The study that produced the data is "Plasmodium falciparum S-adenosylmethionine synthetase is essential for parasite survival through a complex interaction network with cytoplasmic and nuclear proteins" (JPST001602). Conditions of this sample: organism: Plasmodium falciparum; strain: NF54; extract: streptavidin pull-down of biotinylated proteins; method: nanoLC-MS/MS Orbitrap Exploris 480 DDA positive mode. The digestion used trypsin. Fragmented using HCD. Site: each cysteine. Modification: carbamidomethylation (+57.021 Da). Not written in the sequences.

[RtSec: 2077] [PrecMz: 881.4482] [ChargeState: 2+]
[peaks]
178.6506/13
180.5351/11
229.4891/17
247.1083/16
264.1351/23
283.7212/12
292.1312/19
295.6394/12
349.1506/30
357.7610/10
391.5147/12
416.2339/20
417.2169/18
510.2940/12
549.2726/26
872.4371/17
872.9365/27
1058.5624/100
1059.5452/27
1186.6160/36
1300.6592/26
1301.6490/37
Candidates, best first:
1. QYGINGAPAELVECLK (0.90)
Monoisotopic mass: 1760.8767 Da
Precursor error: +2.9 ppm
Explained intensity: 61%
Bond coverage: 7 of 15
Precursor neutral mass: 1760.882 Da
Peak annotations: a2 at 264.1351, b2 at 292.1312, b3 at 349.1506, internal PAELV at 510.2940, y4 at 549.2726, b9 at 872.4371, precursor-NH3²⁺ at 872.9365, y9 at 1058.5624, y11 at 1186.6160, y12 at 1300.6592